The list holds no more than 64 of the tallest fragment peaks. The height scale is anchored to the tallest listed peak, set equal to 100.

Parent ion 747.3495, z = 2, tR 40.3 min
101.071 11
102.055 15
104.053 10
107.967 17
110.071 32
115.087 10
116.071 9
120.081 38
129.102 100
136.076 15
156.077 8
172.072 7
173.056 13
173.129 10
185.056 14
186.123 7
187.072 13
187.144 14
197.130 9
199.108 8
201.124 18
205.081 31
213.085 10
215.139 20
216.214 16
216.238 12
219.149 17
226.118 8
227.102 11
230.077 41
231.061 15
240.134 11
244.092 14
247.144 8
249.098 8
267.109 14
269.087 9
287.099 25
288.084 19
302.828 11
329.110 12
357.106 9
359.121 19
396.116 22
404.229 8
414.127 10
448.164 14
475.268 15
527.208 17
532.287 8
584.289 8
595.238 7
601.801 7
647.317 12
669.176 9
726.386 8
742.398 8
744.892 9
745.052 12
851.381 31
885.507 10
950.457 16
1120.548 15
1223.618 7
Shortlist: {"DNGSGLVKAGFAGDDA": "99%"}
Calculated mass: 1492.6794 Da | Precursor mass error: +3.4 ppm | Backbone bonds with an ion: 8 of 15 | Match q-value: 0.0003 | Source protein: Skeletal muscle alpha-actin (Q6TKP3) | Position in protein: 13-28 | Order taken from the database: D1-N2, G5-L6, K8-G10, A12-D14, D15-A16
Ions assigned: 120.081 (F immonium), 187.072 (y2-H2O), 205.081 (y2), 230.077 (b2), 244.092 (int AGD), 269.087 (b3-H2O), 287.099 (b3), 288.084 (int GDD), 357.106 (b4-NH3), 359.121 (y4-H2O), 404.229 (int KAGF), 414.127 (b5-NH3), 448.164 (y5), 527.208 (b6-NH3), 595.238 (y6), 851.381 (y9), 950.457 (y10), 1120.548 (y12)

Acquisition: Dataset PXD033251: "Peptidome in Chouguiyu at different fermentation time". The sample is from Siniperca chuatsi. Fish homogenised in 0.01 M HCl, ethanol precipitation of protein, desalting, lyophilisation, Oasis HLB and MCX cleanup; Easy-nLC 1200 C18 90 min gradient, Q Exactive HF-X positive mode, m/z 350-1500, data-dependent top-20 MS/MS. Sample conditions: material: fermented fish (Chouguiyu); treatment: spontaneous fermentation; time: 8 days fermentation; extract: peptide extract (0.01 M HCl, ethanol deproteinised). The analysis was done without digesting the sample with a protease. Precursor fragmentation: HCD.